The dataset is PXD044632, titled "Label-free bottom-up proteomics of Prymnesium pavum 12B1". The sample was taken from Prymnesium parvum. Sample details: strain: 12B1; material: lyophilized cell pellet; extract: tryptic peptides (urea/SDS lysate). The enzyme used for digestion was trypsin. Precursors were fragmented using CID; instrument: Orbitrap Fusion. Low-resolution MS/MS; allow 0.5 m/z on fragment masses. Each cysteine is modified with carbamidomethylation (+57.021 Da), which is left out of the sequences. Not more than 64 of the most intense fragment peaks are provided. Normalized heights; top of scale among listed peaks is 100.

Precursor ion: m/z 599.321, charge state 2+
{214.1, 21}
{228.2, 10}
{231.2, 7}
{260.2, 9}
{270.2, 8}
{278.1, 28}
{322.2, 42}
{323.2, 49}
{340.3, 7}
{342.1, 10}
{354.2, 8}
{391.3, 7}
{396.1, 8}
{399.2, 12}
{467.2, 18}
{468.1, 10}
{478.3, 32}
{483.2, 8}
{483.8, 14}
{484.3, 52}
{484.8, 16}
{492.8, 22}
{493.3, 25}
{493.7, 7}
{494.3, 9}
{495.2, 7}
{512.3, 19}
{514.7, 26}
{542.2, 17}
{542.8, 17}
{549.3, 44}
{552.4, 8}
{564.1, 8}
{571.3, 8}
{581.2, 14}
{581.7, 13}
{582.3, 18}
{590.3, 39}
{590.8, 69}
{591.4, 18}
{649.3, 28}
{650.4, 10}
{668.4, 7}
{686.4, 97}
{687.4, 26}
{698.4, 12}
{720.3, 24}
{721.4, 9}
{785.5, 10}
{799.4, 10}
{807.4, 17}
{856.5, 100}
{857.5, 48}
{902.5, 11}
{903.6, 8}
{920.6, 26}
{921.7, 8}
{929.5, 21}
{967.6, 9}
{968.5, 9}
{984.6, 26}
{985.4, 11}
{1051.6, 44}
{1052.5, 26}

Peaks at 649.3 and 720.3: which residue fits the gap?
The residue mass of alanine (A) is 71.0, which matches the gap of 71.0.

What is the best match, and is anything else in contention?
GGVQGIHASIMK [near certain]

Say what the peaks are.
278.1 = y2+ | 391.3 = y3+ | 478.3 = y4+ | 549.3 = y5+ | 686.4 = y6+ | 799.4 = y7+ | 856.5 = y8+ | 984.6 = y9+ | 492.8 = y9++ | 571.3 = y11++ | 214.1 = b3+ | 342.1 = b4+ | 399.2 = b5+ | 512.3 = b6+ | 649.3 = b7+ | 720.3 = b8+ | 807.4 = b9+ | 920.6 = b10+ | 1051.6 = b11+ | 260.2 = y2-H2O+ | 668.4 = y6-H2O+ | 902.5 = b10-H2O+ | 590.3 = prec-H2O++ | 650.4 = b7+ isotope | 687.4 = y6+ isotope | 721.4 = b8+ isotope | 857.5 = y8+ isotope | 903.6 = b10-H2O+ isotope | 921.7 = b10+ isotope | 985.4 = y9+ isotope | 1052.5 = b11+ isotope

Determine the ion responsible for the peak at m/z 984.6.
The peak at m/z 984.6 is assigned to y9+, which represents the last 9 residues (QGIHASIMK), charge 1+.

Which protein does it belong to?
Branched-chain-amino-acid transaminase (AB1Y20_004590, A0AB34IZP2), residues 215 to 226.

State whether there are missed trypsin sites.
It has none.